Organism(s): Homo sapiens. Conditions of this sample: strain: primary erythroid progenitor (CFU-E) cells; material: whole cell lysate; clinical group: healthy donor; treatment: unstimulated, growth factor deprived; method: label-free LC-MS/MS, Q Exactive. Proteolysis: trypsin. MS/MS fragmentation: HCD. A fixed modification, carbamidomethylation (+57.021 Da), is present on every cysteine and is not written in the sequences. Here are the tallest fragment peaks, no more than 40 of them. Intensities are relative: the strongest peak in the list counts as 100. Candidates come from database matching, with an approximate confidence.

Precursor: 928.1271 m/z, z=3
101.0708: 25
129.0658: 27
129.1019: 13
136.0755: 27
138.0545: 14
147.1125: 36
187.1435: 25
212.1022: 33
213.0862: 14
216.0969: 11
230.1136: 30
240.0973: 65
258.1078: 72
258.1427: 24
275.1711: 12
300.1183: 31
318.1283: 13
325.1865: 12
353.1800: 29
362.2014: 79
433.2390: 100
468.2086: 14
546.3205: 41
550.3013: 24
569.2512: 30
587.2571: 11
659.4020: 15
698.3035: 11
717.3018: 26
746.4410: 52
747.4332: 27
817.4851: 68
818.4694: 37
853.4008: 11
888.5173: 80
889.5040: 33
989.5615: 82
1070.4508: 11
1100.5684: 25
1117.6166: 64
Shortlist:
1) EQLDTETSTTQSETIQTAASLLASQK via the M+1 peak	90%
PTMs: none
Molecular formula: C114H193N31O49
Calculated mass: 2780.3563 Da
Matched intensity: 76%
Bond coverage: 13 of 25
Precursor neutral mass: 2781.359 Da (M+1 peak)
Stretches of unproven order: E1-Q2, L3-T5, E6-I15
Peaks accounted for:
imm. Q: 101.0708
y1-18: 129.1019
y1: 147.1125
internal-QS: 216.0969
a2: 230.1136
b2-18: 240.0973
b2: 258.1078
y2-17: 258.1427
y2: 275.1711
internal-ETS-18: 300.1183
internal-ETS: 318.1283
b3-18: 353.1800
y3: 362.2014
y4: 433.2390
b4-18: 468.2086
y5: 546.3205
y11-18^2+: 550.3013
b5-18: 569.2512
b5: 587.2571
y6: 659.4020
b6-18: 698.3035
y7: 746.4410
y8: 817.4851
y9: 888.5173
y10: 989.5615
y11: 1117.6166